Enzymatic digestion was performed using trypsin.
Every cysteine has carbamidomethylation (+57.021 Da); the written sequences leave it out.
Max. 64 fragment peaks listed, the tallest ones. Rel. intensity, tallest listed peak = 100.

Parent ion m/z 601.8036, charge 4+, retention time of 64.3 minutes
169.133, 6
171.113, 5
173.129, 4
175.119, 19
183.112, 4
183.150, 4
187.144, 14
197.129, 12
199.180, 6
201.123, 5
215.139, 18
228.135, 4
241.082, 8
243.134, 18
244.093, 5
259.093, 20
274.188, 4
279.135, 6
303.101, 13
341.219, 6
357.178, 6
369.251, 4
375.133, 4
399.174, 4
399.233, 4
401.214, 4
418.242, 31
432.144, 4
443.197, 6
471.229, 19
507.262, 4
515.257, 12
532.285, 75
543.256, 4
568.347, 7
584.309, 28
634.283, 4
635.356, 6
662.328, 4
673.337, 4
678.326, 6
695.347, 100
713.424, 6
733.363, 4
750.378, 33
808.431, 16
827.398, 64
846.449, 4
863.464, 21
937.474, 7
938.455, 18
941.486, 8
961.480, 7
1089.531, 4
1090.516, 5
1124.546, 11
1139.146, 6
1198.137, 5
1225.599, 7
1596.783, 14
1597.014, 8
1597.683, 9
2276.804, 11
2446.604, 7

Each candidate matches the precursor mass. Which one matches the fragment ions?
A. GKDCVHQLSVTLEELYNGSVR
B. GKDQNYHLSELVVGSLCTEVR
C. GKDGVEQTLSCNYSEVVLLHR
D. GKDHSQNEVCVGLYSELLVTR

A, sequence GKDCVHQLSVTLEELYNGSVR.

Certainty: 99%
Assigned peaks:
173.129 → int(LS-28)
175.119 → y_1
183.112 → int(LS-18)
187.144 → int(TL-28)
197.129 → int(TL-18)
201.123 → int(LS)
215.139 → int(TL)
241.082 → int(EE-18)
243.134 → int(LE)
259.093 → int(EE)
274.188 → y_2
375.133 → int(DCV)
401.214 → y_4-17
418.242 → y_4
515.257 → y_5-17
532.285 → y_5
678.326 → y_6-17
695.347 → y_6
808.431 → y_7
937.474 → y_8
938.455 → b_8
1124.546 → b_10
1225.599 → b_11
1596.783 → b_14